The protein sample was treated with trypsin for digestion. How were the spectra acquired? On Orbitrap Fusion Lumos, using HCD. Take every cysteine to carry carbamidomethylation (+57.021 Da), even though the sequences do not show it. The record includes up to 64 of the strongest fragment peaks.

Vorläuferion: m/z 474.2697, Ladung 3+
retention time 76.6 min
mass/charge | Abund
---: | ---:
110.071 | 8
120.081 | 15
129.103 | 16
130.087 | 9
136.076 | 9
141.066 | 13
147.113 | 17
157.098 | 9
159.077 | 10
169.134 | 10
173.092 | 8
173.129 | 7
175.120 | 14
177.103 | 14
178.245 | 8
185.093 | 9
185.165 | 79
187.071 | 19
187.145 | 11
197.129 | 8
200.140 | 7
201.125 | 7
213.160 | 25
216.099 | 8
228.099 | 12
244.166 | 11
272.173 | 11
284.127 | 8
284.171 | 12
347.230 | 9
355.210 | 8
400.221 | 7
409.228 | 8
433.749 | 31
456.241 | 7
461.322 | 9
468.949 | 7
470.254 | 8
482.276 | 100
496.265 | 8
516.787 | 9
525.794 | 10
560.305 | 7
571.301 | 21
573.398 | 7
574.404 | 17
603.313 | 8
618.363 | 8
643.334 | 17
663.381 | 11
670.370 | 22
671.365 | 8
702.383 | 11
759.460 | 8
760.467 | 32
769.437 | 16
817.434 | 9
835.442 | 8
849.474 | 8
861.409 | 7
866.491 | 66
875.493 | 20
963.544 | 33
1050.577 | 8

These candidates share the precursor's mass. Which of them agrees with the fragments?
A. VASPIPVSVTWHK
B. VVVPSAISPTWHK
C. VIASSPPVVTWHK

C fits best. Matched b and y ions by option: 5 for A, 4 for B and 13 for C.

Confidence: 99%
Annotated peaks: imm H at 110.071, y1-H2O at 129.103, y1-NH3 at 130.087, AS-H2O internal at 141.066, y1 at 147.113, SP-CO internal at 157.098, AS internal at 159.077, PV-CO internal at 169.134, VT-CO internal at 173.129, SP internal at 185.093, a2 at 185.165, PV internal at 197.129, VT internal at 201.125, b2 at 213.160, y2 at 284.171, y7^2 at 433.749, y3 at 470.254, y8^2 at 482.276, y9-H2O^2 at 516.787, y9^2 at 525.794, y10-H2O^2 at 560.305, y4 at 571.301, y5 at 670.370, y6 at 769.437, y7 at 866.491, y8 at 963.544, y9 at 1050.577